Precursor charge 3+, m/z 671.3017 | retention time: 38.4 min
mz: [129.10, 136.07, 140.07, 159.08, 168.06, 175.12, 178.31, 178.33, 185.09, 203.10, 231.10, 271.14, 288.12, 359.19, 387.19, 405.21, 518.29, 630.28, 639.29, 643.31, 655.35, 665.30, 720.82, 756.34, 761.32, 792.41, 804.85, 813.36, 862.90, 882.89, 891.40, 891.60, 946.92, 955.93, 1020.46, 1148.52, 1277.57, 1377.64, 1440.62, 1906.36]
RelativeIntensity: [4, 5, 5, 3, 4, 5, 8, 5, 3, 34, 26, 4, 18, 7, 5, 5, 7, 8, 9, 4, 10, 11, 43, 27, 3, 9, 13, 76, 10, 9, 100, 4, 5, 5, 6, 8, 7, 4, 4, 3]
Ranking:
- TEGVNAYEQC(+125.05)HHLTER (confidence 99%)
PTMs: N-ethylmaleimide on C10; Bonds covered: 14 of 15; Precursor neutral mass: 2010.883 Da; Order not fixed by the main ion series: T14-E15
Ion assignments: 136.07 Y immonium; 175.12 y1; 203.10 a2; 231.10 b2; 271.14 internal-GVN; 288.12 b3; 359.19 a4; 387.19 b4; 405.21 y3; 518.29 y4; 630.28 y9-H2O²⁺; 639.29 y9²⁺; 655.35 y5; 665.30 prec-H2O³⁺; 720.82 y10²⁺; 756.34 y11²⁺; 792.41 y6; 804.85 y12-NH3²⁺; 813.36 y12²⁺; 862.90 y13²⁺; 882.89 y14-NH3²⁺; 891.40 y14²⁺; 946.92 y15-H2O²⁺; 955.93 y15²⁺; 1020.46 y7; 1148.52 y8; 1277.57 y9; 1440.62 y10

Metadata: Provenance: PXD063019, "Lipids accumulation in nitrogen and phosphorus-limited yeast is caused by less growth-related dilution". Organisms in this study: Yarrowia lipolytica and Rhodotorula toruloides. Experimental condition: strain: IFO0880; material: cells; method: label-free data-dependent acquisition, Orbitrap Fusion Lumos. Proteins were proteolysed with trypsin. Fragmentation used: HCD.